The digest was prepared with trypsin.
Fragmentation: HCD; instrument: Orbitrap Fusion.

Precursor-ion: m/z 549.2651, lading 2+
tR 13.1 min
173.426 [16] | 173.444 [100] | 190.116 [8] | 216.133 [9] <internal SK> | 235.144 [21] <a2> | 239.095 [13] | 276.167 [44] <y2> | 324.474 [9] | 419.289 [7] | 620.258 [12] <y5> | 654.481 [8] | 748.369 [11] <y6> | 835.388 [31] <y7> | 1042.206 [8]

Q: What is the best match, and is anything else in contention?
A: VYSKNDDTR [almost certain]

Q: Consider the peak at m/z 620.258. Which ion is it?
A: m/z 620.258 corresponds to y5, i.e. the last 5 residues (NDDTR), charge 1+.

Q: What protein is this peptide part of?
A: Uncharacterized protein (CD630_11240, Q18AY6), residues 218 to 226.